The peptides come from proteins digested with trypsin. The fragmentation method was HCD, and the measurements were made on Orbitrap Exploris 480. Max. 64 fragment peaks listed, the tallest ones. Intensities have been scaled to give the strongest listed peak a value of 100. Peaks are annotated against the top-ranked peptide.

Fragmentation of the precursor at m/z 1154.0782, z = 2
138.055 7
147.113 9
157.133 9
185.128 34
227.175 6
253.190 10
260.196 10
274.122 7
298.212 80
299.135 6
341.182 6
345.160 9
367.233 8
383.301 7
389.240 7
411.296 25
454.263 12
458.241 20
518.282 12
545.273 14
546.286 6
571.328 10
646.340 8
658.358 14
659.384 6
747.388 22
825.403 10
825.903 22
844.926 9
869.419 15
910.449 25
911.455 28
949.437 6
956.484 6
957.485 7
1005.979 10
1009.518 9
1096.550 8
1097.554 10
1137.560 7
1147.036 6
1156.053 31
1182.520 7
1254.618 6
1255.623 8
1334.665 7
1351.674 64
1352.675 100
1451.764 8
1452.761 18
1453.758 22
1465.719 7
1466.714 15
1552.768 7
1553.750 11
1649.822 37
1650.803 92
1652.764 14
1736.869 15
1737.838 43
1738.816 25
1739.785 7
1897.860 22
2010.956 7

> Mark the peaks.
{"147.113": "y(1)", "157.133": "a(2)", "185.128": "b(2)", "260.196": "y(2)", "298.212": "b(3)", "299.135": "int(PSN)", "383.301": "a(4)", "389.240": "y(3)", "411.296": "b(4)", "518.282": "y(4)", "571.328": "b(5)", "646.340": "y(5)", "658.358": "b(6)", "747.388": "y(6)", "825.403": "y(15)++", "910.449": "y(7)", "911.455": "y(7) iso1", "956.484": "b(9)", "957.485": "b(9) iso1", "1009.518": "y(8)", "1096.550": "y(9)", "1097.554": "y(9) iso1", "1137.560": "b(11)-NH3", "1254.618": "y(11)", "1255.623": "y(11) iso1", "1351.674": "y(12)", "1352.675": "y(12) iso1", "1465.719": "y(13)"}

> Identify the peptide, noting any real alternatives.
ALILC[+57.0215]SPSNPTGSVYTQEELK
Confidence: very high, 99%

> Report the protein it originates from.
Aminotransferase (DWZ95_21220, A0A415AB80, Bacteroides intestinalis), residues 167 to 187; number of other genes with the same peptide: 3.

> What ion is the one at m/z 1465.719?
m/z 1465.719 corresponds to y(13), i.e. the last 13 residues (NPTGSVYTQEELK), charge 1+.

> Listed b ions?
b2, b3, b4, b5, b6 and b9.

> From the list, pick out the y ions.
y1, y2, y3, y4, y5, y6, y7, y8, y9, y11, y12, y13 and y15.